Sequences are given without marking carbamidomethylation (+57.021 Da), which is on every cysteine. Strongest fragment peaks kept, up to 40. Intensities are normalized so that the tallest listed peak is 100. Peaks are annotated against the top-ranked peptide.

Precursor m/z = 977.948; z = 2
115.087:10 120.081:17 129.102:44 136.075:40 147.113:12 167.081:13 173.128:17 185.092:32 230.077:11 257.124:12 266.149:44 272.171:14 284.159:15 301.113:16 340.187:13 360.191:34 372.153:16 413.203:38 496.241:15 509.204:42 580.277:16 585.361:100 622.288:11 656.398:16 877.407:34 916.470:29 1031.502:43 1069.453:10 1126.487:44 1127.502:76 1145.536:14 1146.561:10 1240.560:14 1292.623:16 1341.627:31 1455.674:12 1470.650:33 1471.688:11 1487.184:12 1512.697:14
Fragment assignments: 115.087 a(2), 120.081 Imm-F, 129.102 y(1)-H2O, 136.075 Imm-Y, 147.113 y(1), 257.124 b(3), 301.113 int(AND), 340.187 int(PIE), 372.153 b(4), 585.361 y(5), 656.398 y(6), 916.470 y(8), 1031.502 y(9), 1145.536 y(10), 1292.623 y(11), 1455.674 y(12), 1512.697 y(13)
Leading candidate: AANDAGYFNDEMAPIEVK
ID confidence: very strong, 99%
Next best: none
Chemical formula: C85H127N21O30S
Species: Homo sapiens
Stretches of unproven order: A1-N3, E11-M12, P14-V17

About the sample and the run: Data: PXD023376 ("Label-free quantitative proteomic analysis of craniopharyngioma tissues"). The sample comes from Homo sapiens. Sample details: material: tumor tissue; clinical group: papillary craniopharyngioma. Digestion: trypsin. Mass spectrometer Q Exactive Plus, fragmentation HCD.